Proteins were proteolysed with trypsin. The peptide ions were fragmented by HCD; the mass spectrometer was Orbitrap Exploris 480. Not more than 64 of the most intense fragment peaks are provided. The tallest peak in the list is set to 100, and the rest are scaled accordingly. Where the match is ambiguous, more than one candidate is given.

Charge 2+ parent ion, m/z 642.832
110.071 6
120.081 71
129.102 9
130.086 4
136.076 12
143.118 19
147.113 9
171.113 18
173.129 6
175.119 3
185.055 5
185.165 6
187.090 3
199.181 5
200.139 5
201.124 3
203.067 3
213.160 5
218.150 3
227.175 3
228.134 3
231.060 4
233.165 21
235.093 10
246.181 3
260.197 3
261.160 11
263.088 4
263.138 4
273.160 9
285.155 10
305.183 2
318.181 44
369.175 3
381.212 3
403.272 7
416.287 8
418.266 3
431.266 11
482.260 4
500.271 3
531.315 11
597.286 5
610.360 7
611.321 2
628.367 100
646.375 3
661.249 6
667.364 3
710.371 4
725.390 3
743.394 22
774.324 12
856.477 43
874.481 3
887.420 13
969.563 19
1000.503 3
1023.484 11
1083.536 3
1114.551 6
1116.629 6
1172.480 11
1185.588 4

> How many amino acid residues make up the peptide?
It contains 11 residues.

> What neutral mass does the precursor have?
The m/z less the proton mass (1.00728), all multiplied by 2, is 1283.649 Da.

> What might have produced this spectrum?
VANLLLC[Methylthio]MYAK, 99%

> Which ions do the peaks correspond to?
y1-18 129.102
y1-17 130.086
immonium Y 136.076
a2 143.118
y1 147.113
b2 171.113
y2-18 200.139
y2-17 201.124
y2 218.150
b3 285.155
y3 381.212
y5 661.249
y7 887.420
y8 1000.503
y9 1114.551
y10 1185.588
Probable second peptide in the scan: IC[Methylthio]C[Methylthio]DLEVLASK/2 at m/z 643.29, with b2 263.088, y3 305.183, y4 418.266, y6 646.375, y9 1023.484, y10 1172.480